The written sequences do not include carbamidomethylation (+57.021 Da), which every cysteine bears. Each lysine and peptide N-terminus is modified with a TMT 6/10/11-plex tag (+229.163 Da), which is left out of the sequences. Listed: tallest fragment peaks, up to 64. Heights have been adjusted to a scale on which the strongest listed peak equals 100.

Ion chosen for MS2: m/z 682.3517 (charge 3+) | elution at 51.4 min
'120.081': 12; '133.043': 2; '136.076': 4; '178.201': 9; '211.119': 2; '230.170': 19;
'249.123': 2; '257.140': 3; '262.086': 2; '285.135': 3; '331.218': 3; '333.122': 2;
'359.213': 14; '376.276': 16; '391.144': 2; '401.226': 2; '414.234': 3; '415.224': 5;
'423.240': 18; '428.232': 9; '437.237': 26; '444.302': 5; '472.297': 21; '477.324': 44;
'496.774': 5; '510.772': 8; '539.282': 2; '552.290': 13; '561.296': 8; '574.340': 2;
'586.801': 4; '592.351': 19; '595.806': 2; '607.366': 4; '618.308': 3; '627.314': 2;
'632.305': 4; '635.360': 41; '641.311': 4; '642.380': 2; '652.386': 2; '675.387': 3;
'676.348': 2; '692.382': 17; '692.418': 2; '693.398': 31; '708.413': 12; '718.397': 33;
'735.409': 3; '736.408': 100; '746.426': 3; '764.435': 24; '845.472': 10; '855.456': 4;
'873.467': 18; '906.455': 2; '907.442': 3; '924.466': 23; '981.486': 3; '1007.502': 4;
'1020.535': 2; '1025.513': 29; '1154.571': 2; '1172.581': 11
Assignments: [(376.276, "y1 +K"), (477.324, "y2 +T"), (592.351, "y3 +D"), (693.398, "y4 +T"), (764.435, "y5 +A"), (924.466, "y6 +C"), (1025.513, "y7 +T"), (1172.581, "y8 +F"), (359.213, "b1 +E"), (472.297, "b2 +I"), (635.360, "b3 +Y"), (736.408, "b4 +T"), (873.467, "b5 +H"), (437.237, "b5^2"), (1020.535, "b6 +F"), (510.772, "b6^2"), (561.296, "b7^2 +T"), (641.311, "b8^2 +C"), (574.340, "y3-H2O"), (675.387, "y4-H2O"), (746.426, "y5-H2O"), (906.455, "y6-H2O"), (907.442, "y6-NH3"), (1007.502, "y7-H2O"), (1154.571, "y8-H2O"), (718.397, "b4-H2O"), (855.456, "b5-H2O"), (428.232, "b5-H2O^2"), (552.290, "b7-H2O^2"), (632.305, "b8-H2O^2"), (331.218, "a1"), (444.302, "a2"), (607.366, "a3"), (708.413, "a4"), (845.472, "a5"), (676.348, "precursor-H2O^3"), (249.123, "internal-FT"), (257.140, "internal-HF-CO"), (262.086, "internal-TC"), (285.135, "internal-HF"), (333.122, "internal-TCA"), (120.081, "imm. F"), (133.043, "imm. C(cam)"), (136.076, "imm. Y"), (230.170, "cleaved tag")]
Candidate: EIYTHFTCATDTK
Conf.: very high, 99%
Lower-ranked matches: none found
Modified residues: only the fixed ones | Elemental formula: C85[13C]8H143N19[15N]2O28S | Matched intensity: 87% | Cleavages seen: 12 of 12 | Measured neutral mass: 2044.033 Da | Stretches of unproven order: none

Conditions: Taxonomy: Mus musculus. Experimental condition: run type: fraction series; material: liver; genotype: Hlcs floxed; time: 24 h fasted; tmt mix: eGFP-injected control and iCre-injected Hlcs liver knockout; fraction: 5. Proteins were subjected to digestion with trypsin. Fragment spectra were generated by HCD and measured on Orbitrap Fusion Lumos.